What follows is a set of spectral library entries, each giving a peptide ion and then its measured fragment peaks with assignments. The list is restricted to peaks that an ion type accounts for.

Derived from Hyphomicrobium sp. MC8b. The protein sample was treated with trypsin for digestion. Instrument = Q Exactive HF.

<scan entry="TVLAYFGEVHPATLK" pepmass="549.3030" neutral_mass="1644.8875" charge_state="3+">
<mz>120.081 129.102 130.086 136.076 147.113 157.134 173.128 185.128 201.123 207.112 235.108 252.134 260.197 270.144 314.207 334.138 348.191 423.197 432.280 511.318 529.332 648.379 666.389 765.462 951.526 1098.586</mz>
<abundance>32.52 8.54 6.85 51.51 5.94 9.60 100.00 9.94 24.46 11.66 3.11 2.19 2.60 2.62 2.20 5.11 2.82 5.03 2.28 2.71 32.01 2.35 7.95 5.29 19.58 9.86</abundance>
<annotation>"imm. F" "y1-H2O" "y1-NH3" "imm. Y" "y1" "int LA-CO" "a2" "int LA" "b2" "int AY-CO" "int AY" "int PAT-H2O" "y2" "int PAT" "b3" "int FGE" "int LAY" "int GEVH" "y4" "y5-H2O" "y5" "y6-H2O" "y6" "y7" "y9" "y10"</annotation>
</scan>
Posterior probability: 99%

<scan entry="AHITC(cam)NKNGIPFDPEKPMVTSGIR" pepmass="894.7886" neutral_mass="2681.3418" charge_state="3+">
<mz>199.107 209.103 227.102 322.187 355.197 360.155 423.234 494.782 533.304 607.832 632.370 697.307 763.414 787.403 825.408 843.436 860.466 988.556 996.473 1081.553 1092.517 1109.553 1117.602 1197.632 1214.654 1329.670 1468.686 1573.811</mz>
<abundance>7.03 62.06 11.77 22.01 14.48 23.00 5.34 4.64 7.29 11.37 4.78 2.35 4.86 12.51 2.54 4.53 100.00 19.15 7.26 9.74 6.32 20.39 4.97 2.36 73.88 6.05 5.09 31.91</abundance>
<annotation>"int PE-CO" "b2" "int PE" "b3" "int PEK" "int PFD" "b4" "y9++" "y5" "y11++" "y6" "b6" "y7" "y14++" "b7" "y8-NH3" "y8" "y9" "b9" "a10" "b10-NH3" "b10" "y10" "y11-NH3" "y11" "y12" "b13" "y14"</annotation>
</scan>
Posterior probability: 99%

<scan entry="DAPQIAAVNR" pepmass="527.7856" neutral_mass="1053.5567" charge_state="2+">
<mz>86.097 101.071 112.087 158.092 159.077 175.119 198.123 226.119 272.135 289.161 339.202 388.230 426.240 459.267 530.305 643.389 754.423 771.449 868.495</mz>
<abundance>32.50 9.55 9.56 10.45 16.88 36.67 21.15 100.00 14.06 12.25 11.32 12.54 9.89 31.18 81.54 89.36 25.63 38.16 11.47</abundance>
<annotation>"imm. L/I" "imm. Q" "imm. R-NH3" "y1-NH3" "a2" "y1" "int PQ-CO" "int PQ" "y2-NH3" "y2" "int PQI" "y3" "y8-NH3++" "y4" "y5" "y6" "y7-NH3" "y7" "y8"</annotation>
</scan>
Posterior probability: 99%

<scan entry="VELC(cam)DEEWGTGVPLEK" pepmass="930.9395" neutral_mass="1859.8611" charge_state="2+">
<mz>129.102 130.086 133.043 147.112 183.149 201.123 211.144 229.118 245.076 258.144 274.122 276.065 276.155 340.186 342.201 374.119 389.149 389.239 405.107 468.282 486.292 518.190 534.150 642.382 743.429 800.453 986.532 1115.577 1244.606 1359.636</mz>
<abundance>5.46 2.44 5.46 4.10 7.93 19.27 9.36 38.35 4.33 13.68 6.02 9.00 17.02 17.18 7.23 3.69 7.18 6.63 7.62 5.57 100.00 3.43 8.40 8.14 4.96 16.17 10.86 4.41 2.61 5.87</abundance>
<annotation>"y1-H2O" "y1-NH3" "imm. C(cam)" "y1" "int PL-CO" "a2" "int PL" "b2" "int DE" "y2-H2O" "int LC(cam)" "int C(cam)D" "y2" "int PLE" "b3" "int DEE" "int LC(cam)D" "y3" "int C(cam)DE" "y4-H2O" "y4" "int ELC(cam)D" "int C(cam)DEE" "y6" "y7" "y8" "y9" "y10" "y11" "y12"</annotation>
</scan>
Posterior probability: 99%